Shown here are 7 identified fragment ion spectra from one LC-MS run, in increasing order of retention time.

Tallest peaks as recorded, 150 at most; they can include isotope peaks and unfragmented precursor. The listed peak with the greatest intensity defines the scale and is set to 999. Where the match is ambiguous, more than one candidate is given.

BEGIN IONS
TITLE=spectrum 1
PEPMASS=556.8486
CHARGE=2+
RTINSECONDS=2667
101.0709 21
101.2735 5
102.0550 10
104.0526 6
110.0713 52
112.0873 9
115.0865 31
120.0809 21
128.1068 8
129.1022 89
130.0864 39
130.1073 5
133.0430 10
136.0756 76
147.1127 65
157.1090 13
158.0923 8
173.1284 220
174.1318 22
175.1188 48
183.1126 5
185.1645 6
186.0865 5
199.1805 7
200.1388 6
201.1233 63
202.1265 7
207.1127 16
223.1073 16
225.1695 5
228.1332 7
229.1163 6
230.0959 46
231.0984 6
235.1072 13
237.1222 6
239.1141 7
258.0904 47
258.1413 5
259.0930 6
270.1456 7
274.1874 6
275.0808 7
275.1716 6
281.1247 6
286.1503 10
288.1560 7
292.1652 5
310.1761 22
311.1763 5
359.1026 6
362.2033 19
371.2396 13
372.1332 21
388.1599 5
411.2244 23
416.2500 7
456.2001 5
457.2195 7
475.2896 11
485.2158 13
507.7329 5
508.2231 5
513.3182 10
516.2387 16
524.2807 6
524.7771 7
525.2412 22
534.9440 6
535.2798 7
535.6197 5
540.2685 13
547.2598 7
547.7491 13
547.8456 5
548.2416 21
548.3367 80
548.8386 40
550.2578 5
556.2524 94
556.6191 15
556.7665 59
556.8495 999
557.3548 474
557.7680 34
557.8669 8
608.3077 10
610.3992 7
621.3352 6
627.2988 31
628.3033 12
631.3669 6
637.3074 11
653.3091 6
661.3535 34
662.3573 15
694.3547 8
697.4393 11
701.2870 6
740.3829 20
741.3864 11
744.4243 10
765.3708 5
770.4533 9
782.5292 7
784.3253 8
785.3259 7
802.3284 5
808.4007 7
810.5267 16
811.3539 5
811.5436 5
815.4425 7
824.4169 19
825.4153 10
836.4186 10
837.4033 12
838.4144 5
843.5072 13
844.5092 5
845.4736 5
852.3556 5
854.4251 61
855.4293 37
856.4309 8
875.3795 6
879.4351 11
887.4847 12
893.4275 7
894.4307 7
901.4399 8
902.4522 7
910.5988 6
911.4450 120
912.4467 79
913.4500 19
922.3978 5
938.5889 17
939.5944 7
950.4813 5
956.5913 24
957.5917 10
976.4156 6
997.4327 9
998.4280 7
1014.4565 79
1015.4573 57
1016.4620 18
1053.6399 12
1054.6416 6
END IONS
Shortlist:
* RIVIQSIQR	good
PTMs: none
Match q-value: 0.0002
Stretches of unproven order: I4-Q5
Fragment annotation: immonium Q = 101.0709, immonium R-NH3 = 112.0873, y1-H2O+ = 157.1090, y1-NH3+ = 158.0923, y1+ = 175.1188, y2-NH3+ = 286.1503, precursor-H2O++ = 547.8456, precursor-NH3++ = 548.3367, precursor-NH3++ M+1 = 548.8386, precursor++ = 556.8495, precursor++ M+1 = 557.3548, b5+ = 610.3992, b6+ = 697.4393, y6+ = 744.4243, a7+ = 782.5292, b7+ = 810.5267, y7+ = 843.5072, y7+ M+1 = 844.5092, b8+ = 938.5889, b8+ M+1 = 939.5944, y8+ = 956.5913, y8+ M+1 = 957.5917
Likely interfering peptide: TVSYGELSQK (2+, m/z 556.29): y1+ = 147.1127, b2+ = 201.1233, y2+ = 275.1716, b3+ = 288.1560, y3+ = 362.2033, y4+ = 475.2896, y6+ = 661.3535, y7+ = 824.4169, b8+ = 837.4033, y8+ = 911.4450

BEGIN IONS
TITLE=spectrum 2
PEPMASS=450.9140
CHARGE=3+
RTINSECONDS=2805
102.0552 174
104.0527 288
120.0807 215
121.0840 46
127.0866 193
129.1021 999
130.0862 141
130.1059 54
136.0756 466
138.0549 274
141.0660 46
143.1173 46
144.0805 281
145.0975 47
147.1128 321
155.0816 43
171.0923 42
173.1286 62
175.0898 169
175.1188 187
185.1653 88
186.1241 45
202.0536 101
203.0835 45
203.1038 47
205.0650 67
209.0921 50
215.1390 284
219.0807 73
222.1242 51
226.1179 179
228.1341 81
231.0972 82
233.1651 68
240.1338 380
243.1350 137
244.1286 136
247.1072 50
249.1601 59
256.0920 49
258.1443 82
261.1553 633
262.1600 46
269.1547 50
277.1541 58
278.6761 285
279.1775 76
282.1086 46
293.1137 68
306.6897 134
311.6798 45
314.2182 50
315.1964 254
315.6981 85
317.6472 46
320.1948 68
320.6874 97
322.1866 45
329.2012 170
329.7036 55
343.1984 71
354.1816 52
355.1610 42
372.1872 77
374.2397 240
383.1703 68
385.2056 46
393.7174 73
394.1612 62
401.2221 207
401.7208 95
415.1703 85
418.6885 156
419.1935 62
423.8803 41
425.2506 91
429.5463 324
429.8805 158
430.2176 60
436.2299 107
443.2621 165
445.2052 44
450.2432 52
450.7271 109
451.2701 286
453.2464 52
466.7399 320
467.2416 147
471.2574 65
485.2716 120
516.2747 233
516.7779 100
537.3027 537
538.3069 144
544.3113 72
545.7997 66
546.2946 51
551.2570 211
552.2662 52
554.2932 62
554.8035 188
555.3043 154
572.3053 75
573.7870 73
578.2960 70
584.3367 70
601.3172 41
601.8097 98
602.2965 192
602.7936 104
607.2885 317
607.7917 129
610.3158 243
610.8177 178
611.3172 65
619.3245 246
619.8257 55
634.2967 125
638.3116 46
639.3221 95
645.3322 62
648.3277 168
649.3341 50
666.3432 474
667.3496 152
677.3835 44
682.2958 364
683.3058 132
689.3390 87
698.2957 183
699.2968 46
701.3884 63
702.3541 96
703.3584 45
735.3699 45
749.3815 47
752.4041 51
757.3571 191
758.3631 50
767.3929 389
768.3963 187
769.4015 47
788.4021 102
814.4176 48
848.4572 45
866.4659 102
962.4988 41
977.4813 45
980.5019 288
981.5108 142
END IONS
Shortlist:
* IEKNVTEYLNK	firm
PTMs: none
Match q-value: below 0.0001
Stretches of unproven order: none
Fragment annotation: immonium E = 102.0552, y1-H2O+ = 129.1021, y1-NH3+ = 130.0862, y1-H2O+ M+1 = 130.1059, immonium Y = 136.0756, y1+ = 147.1128, a2+ = 215.1390, b2+ = 243.1350, y2-NH3+ = 244.1286, y2+ = 261.1553, y2+ M+1 = 262.1600, y4++ = 269.1547, b6++ = 343.1984, internal EKN = 372.1872, y3+ = 374.2397, internal TEY = 394.1612, internal KNVT = 443.2621, internal EKNV = 471.2574, b4+ = 485.2716, y4+ = 537.3027, y4+ M+1 = 538.3069, y9-NH3++ = 546.2946, y9++ = 554.8035, y9++ M+1 = 555.3043, b5+ = 584.3367, y10-H2O++ = 610.3158, y10-H2O++ M+1 = 610.8177, y10-H2O++ M+2 = 611.3172, y10++ = 619.3245, y10++ M+1 = 619.8257, y5+ = 666.3432, y5+ M+1 = 667.3496, y6-H2O+ = 749.3815, y6+ = 767.3929, y6+ M+1 = 768.3963, y6+ M+2 = 769.4015, y7-H2O+ = 848.4572, y7+ = 866.4659, y8-H2O+ = 962.4988, y8+ = 980.5019, y8+ M+1 = 981.5108

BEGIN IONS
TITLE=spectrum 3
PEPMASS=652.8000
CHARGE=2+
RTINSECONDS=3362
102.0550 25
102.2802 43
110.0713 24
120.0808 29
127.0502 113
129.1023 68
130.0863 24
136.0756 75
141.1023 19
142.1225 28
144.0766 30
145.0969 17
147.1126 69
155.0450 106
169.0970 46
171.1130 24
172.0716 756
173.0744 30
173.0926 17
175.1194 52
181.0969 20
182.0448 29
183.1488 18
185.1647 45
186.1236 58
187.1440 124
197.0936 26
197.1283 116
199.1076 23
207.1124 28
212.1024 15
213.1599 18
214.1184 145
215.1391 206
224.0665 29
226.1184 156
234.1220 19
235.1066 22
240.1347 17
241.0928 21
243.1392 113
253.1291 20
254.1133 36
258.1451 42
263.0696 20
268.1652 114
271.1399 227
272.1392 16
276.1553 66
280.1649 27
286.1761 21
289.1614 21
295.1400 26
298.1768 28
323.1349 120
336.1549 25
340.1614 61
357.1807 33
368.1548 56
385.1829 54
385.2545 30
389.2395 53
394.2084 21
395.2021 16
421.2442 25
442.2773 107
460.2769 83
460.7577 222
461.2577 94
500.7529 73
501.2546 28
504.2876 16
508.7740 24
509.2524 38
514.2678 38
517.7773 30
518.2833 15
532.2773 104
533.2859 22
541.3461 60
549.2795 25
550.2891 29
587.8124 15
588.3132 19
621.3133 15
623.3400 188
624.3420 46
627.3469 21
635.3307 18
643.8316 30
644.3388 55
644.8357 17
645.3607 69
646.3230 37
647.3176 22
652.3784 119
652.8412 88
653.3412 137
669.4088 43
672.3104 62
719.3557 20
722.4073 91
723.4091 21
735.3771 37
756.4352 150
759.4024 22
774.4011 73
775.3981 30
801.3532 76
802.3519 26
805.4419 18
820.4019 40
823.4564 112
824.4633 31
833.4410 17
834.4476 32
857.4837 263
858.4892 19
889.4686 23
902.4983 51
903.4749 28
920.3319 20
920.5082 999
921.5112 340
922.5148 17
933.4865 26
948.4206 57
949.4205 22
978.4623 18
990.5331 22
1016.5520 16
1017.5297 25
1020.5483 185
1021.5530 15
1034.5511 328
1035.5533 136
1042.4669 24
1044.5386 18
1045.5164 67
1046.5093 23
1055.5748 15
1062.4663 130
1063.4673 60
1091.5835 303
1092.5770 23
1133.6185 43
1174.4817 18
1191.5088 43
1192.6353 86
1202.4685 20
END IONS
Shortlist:
* IENFEYNGYR	good
PTMs: none
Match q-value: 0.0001
Stretches of unproven order: G8-Y9
Fragment annotation: immonium E = 102.0550, immonium F = 120.0808, immonium Y = 136.0756, y1+ = 175.1194, a2+ = 215.1391, b3+ = 357.1807, y3+ = 395.2021, y4+ = 509.2524, y5+ = 672.3104, y6+ = 801.3532, y6+ M+1 = 802.3519, y7+ = 948.4206, y7+ M+1 = 949.4205, y8+ = 1062.4663, y8+ M+1 = 1063.4673, y9-NH3+ = 1174.4817, y9+ = 1191.5088
Likely interfering peptide: GNVNPTVYAIEK (2+, m/z 652.85): y1+ = 147.1126, b2+ = 172.0716, b3+ = 271.1399, y2+ = 276.1553, b4+ = 385.1829, y3+ = 389.2395, y4+ = 460.2769, y5+ = 623.3400, y6+ = 722.4073, y7+ = 823.4564, y8+ = 920.5082, y9+ = 1034.5511, y10+ = 1133.6185

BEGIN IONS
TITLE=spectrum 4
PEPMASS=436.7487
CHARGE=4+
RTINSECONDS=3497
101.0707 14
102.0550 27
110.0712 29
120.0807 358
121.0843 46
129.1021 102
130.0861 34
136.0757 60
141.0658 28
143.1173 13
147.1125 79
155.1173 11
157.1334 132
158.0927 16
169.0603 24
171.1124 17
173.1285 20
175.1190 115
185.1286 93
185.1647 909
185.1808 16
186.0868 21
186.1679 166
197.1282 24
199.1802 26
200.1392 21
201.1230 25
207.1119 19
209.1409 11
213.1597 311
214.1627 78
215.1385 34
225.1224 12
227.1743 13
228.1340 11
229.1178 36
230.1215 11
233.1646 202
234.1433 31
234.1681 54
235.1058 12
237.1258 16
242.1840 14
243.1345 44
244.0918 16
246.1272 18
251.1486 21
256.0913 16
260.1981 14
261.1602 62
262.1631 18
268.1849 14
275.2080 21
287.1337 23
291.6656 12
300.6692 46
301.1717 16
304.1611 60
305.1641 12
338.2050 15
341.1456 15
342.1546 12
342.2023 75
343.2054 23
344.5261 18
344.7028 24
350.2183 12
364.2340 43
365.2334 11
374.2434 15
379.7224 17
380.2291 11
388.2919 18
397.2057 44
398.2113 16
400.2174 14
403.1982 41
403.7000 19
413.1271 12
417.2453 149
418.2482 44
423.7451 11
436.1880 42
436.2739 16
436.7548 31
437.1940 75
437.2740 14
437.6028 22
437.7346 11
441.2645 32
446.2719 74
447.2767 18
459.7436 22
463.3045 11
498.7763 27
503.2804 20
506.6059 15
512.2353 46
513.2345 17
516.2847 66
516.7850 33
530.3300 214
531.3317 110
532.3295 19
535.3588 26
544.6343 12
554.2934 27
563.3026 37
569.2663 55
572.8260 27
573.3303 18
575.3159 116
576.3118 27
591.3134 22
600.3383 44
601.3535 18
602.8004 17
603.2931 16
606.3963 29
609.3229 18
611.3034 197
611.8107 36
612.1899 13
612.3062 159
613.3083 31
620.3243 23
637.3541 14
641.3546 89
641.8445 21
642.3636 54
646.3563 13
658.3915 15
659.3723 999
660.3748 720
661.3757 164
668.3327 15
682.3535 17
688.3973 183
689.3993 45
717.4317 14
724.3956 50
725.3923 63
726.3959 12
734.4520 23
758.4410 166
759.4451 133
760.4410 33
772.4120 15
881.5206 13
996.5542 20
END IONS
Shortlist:
* LLHVPERADIPENIK	good
PTMs: none
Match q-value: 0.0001
Stretches of unproven order: P5-D9
Fragment annotation: immonium E = 102.0550, immonium H = 110.0712, y1-H2O+ = 129.1021, y1-NH3+ = 130.0861, y1+ = 147.1125, a2+ = 199.1802, b2+ = 227.1743, y2-H2O+ = 242.1840, y4-H2O++ = 243.1345, y2+ = 260.1981, y5-H2O++ = 291.6656, y5++ = 300.6692, y5++ M+1 = 301.1717, b9+++ = 344.5261, b3+ = 364.2340, b3+ M+1 = 365.2334, y3+ = 374.2434, b4+ = 463.3045, y4+ = 503.2804, y13+++ = 506.6059, b9++ = 516.2847, b9++ M+1 = 516.7850, b10++ = 572.8260, b10++ M+1 = 573.3303, y5+ = 600.3383, y11++ = 641.3546, y12-NH3++ = 682.3535
Likely interfering peptide: LVEIIER (2+, m/z 436.27): y1+ = 175.1190, b2+ = 213.1597, y2+ = 304.1611, b3+ = 342.2023, y3+ = 417.2453, y4+ = 530.3300, y5+ = 659.3723, y6+ = 758.4410

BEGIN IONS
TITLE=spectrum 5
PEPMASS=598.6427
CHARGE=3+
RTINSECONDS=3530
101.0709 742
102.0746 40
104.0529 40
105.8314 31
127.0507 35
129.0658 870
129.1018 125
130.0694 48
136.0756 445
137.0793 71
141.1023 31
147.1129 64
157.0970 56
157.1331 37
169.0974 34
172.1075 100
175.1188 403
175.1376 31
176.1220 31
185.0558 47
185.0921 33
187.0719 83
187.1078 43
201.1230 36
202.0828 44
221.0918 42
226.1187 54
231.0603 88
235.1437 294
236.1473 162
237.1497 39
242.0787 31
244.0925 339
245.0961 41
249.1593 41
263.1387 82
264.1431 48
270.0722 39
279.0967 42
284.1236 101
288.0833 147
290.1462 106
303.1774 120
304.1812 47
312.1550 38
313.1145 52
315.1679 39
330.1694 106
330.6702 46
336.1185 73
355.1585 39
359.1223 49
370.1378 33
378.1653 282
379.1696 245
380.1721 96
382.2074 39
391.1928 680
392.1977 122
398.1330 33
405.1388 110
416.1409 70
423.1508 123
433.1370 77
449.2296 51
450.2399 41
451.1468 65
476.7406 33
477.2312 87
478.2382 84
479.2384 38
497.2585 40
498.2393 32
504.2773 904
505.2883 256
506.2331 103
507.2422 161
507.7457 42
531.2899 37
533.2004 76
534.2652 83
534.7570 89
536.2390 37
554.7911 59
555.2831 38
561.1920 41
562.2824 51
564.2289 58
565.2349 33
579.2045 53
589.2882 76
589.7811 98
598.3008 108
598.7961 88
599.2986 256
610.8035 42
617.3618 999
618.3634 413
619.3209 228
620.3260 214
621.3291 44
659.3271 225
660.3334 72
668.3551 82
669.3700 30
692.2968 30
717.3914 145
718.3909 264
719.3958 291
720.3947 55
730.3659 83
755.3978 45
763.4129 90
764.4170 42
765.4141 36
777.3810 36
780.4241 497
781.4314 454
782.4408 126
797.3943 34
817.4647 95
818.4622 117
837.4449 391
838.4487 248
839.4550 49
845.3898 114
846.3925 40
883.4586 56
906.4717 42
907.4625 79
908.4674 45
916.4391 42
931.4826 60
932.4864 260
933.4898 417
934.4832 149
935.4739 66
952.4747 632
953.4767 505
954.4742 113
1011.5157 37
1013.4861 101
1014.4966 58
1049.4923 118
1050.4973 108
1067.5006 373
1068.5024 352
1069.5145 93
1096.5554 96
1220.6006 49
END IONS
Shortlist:
* IDKPDVLPADAPQMQR	good
PTMs: none
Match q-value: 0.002
Stretches of unproven order: I1-V6, Q13-M14
Fragment annotation: immonium Q = 101.0709, immonium Q M+1 = 102.0746, immonium M = 104.0529, y1+ = 175.1188, y1+ M+1 = 176.1220, a2+ = 201.1230, y2+ = 303.1774, y2+ M+1 = 304.1812, y5++ = 330.1694, y5++ M+1 = 330.6702, y9-H2O++ = 498.2393, y9++ = 507.2422, y9++ M+1 = 507.7457, y10-H2O++ = 554.7911, y10-NH3++ = 555.2831, y4+ = 562.2824, y5+ = 659.3271, y5+ M+1 = 660.3334, b6+ = 668.3551, y6+ = 730.3659, y7+ = 845.3898, y7+ M+1 = 846.3925, y8+ = 916.4391, y9+ = 1013.4861, y9+ M+1 = 1014.4966
Likely interfering peptide: VYDVVISDGAR (2+, m/z 597.31): b2+ = 263.1387, b3+ = 378.1653, b4+ = 477.2312, y7+ = 717.3914, y9+ = 931.4826

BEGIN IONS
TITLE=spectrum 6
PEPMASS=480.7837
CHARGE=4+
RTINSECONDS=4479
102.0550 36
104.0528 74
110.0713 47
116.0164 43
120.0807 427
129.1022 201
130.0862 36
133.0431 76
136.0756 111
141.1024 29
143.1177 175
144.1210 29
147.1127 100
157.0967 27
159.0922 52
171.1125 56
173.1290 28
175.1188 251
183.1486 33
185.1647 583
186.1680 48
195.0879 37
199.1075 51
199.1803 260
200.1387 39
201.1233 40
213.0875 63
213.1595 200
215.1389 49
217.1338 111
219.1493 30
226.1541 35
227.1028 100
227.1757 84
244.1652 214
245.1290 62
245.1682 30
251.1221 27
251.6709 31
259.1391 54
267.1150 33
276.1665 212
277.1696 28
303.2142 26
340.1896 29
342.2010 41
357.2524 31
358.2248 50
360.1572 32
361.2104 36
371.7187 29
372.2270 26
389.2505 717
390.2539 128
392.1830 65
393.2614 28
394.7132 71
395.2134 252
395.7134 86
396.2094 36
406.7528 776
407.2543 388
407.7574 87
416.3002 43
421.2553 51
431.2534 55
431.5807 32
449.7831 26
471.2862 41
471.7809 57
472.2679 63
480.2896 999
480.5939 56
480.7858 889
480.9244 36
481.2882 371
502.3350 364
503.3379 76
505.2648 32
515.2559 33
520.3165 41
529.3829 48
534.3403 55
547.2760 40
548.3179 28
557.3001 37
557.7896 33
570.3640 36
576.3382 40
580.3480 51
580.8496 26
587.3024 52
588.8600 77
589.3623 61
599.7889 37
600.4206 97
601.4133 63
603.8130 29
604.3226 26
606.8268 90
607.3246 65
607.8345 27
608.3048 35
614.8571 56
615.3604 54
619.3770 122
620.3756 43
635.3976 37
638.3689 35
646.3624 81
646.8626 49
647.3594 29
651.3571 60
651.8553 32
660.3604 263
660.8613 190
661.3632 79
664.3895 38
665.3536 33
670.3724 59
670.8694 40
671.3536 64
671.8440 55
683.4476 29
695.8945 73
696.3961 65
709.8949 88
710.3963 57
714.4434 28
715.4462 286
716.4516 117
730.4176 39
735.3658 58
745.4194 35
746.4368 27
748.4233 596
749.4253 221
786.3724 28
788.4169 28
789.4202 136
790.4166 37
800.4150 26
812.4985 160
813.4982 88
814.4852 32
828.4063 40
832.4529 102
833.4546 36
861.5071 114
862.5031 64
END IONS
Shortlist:
* LIGHITKPELGC(cam)VLITR	firm
PTMs: carbamidomethylation on C12
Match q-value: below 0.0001
Stretches of unproven order: G3-H4, T6-G11
Fragment annotation: immonium E = 102.0550, immonium H = 110.0713, immonium C(cam) = 133.0431, y1+ = 175.1188, a2+ = 199.1803, b2+ = 227.1757, y4++ = 251.6709, y2-NH3+ = 259.1391, y2+ = 276.1665, y2+ M+1 = 277.1696, internal PEL = 340.1896, y3-NH3+ = 372.2270, y3+ = 389.2505, y3+ M+1 = 390.2539, a4+ = 393.2614, b4+ = 421.2553, internal HITK = 480.2896, precursor++++ = 480.7858, y4+ = 502.3350, y4+ M+1 = 503.3379, b5+ = 534.3403, b11++ = 580.3480, b11++ M+1 = 580.8496, b12-H2O++ = 651.3571, b12-H2O++ M+1 = 651.8553, b12++ = 660.3604, b12++ M+1 = 660.8613, b12++ M+2 = 661.3632, b13++ = 709.8949, b13++ M+1 = 710.3963
Likely interfering peptide: VIEVYLPK (2+, m/z 480.79): y1+ = 147.1127, b2+ = 213.1595, y2+ = 244.1652, b3+ = 342.2010, y3+ = 357.2524, y4+ = 520.3165, y5+ = 619.3770, y6+ = 748.4233, y7+ = 861.5071

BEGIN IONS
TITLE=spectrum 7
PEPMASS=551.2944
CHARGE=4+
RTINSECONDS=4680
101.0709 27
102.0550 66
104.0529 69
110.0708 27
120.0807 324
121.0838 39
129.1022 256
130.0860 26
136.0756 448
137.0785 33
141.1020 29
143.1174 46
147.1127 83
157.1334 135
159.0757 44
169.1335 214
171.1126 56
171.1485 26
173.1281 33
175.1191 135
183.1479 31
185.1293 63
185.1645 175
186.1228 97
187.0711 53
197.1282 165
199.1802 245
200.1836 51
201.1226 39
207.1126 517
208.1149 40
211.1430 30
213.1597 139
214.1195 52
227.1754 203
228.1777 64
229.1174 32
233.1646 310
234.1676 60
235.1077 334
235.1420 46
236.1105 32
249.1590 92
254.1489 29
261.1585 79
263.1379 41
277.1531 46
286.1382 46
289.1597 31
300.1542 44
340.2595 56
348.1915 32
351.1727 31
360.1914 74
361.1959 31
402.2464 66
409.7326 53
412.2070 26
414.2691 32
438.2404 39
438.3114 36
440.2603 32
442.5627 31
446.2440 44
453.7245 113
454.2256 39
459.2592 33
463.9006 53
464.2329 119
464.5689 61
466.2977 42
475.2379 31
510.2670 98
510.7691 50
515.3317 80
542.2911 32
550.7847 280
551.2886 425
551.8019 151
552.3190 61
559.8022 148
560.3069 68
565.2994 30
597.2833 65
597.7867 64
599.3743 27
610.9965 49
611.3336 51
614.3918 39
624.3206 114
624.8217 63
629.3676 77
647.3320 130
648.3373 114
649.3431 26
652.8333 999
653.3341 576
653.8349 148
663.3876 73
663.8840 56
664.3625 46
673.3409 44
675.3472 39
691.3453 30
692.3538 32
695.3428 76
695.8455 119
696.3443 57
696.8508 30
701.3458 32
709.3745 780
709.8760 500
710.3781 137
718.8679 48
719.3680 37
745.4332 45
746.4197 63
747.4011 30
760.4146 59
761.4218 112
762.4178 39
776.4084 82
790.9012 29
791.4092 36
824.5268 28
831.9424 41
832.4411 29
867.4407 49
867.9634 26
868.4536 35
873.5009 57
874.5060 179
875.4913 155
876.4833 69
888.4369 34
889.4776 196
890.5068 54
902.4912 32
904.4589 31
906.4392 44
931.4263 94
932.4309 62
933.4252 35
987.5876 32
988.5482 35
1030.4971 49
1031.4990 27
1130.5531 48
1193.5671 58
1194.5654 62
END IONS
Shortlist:
* AIKPLNESDTEKMMVILNR	good
PTMs: none
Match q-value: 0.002
Stretches of unproven order: A1-I2, K3-E7, D9-K12
Fragment annotation: immonium E = 102.0550, immonium M = 104.0529, a2+ = 157.1334, y1+ = 175.1191, b2+ = 185.1293, b4-NH3++ = 197.1282, y2+ = 289.1597, y3+ = 402.2464, y4+ = 515.3317, y5+ = 614.3918, y17+++ = 673.3409, y11++ = 675.3472, y12++ = 718.8679, y12++ M+1 = 719.3680, y6+ = 745.4332, y7+ = 876.4833, y15-NH3++ = 888.4369
Likely interfering peptide: FIPVYVTENM(ox)VGHK (3+, m/z 550.62): y1+ = 147.1127, b2+ = 261.1585, y4+ = 440.2603, y8+ = 931.4263, y9+ = 1030.4971, y10+ = 1193.5671

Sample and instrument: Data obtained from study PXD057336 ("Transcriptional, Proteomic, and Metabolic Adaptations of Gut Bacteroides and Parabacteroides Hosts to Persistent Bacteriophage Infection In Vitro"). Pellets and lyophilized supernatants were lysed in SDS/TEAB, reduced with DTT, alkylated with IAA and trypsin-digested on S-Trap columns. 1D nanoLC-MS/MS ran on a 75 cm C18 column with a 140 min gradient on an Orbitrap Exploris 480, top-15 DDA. The sample was digested using trypsin. The mass spectrometer used was Orbitrap Exploris 480, with HCD as the fragmentation method.